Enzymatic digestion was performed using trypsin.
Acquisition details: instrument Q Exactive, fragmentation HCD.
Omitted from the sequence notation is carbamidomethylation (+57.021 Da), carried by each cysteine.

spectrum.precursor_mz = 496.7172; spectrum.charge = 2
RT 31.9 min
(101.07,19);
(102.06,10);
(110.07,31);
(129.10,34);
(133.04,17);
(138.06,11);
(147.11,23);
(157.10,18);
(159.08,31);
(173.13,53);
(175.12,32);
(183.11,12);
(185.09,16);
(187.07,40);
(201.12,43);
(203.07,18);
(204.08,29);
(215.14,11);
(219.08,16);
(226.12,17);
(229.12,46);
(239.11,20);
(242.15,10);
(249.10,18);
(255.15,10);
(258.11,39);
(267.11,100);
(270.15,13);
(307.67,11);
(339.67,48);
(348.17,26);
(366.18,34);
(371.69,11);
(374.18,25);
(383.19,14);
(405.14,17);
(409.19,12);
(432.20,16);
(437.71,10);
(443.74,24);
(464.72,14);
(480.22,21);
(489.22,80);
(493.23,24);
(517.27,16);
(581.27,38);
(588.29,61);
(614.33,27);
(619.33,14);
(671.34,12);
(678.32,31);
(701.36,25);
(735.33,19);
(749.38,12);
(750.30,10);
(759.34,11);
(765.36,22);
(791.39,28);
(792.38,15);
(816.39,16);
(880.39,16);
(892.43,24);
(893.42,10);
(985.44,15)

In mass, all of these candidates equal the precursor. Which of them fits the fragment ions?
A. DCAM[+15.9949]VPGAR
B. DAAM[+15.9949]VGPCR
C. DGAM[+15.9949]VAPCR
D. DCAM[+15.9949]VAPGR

Chosen: B (DAAM[+15.9949]VGPCR).

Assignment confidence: confident, 99%
Fragment matches: 489.22 = y4; 588.29 = y5; 187.07 = b2; 258.11 = b3; 175.12 = y1; 159.08 = a2; 735.33 = y6; 133.04 = imm(C(cam)); 405.14 = b4; 432.20 = y3; 464.72 = p-CH4SO++; 671.34 = y6-CH4SO